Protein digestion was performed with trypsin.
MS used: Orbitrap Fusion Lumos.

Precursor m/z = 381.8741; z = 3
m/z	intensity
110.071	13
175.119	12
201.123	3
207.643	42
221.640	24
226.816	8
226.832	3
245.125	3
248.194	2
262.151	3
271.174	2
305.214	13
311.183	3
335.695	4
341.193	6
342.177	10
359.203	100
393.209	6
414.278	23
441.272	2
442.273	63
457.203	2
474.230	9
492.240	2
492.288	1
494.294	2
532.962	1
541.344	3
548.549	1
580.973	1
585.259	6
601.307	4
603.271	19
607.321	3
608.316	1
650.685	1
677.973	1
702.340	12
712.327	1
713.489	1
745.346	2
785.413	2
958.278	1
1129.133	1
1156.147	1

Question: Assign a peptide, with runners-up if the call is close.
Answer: [TMTpro]-HVEDPSR (prob. 0.99)

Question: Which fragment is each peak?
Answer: y1 at 175.12 | y2 at 262.15 | y3 at 359.20 | y4 at 474.23 | y5 at 603.27 | y6 at 702.34 | b1 at 442.27 | b1^2 at 221.64 | b2 at 541.34 | b2^2 at 271.17 | b3^2 at 335.70 | b4 at 785.41 | b4^2 at 393.21 | y2-17 at 245.13 | y3-18 at 341.19 | y3-17 at 342.18 | y4-17 at 457.20 | y5-18 at 585.26 | a1 at 414.28 | H immonium at 110.07 | intact tag at 305.21

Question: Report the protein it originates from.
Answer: Putative tRNA (cytidine(34)-2'-O)-methyltransferase (cspR, Q6MR30), residues 75 to 81.

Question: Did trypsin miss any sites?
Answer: The peptide contains none.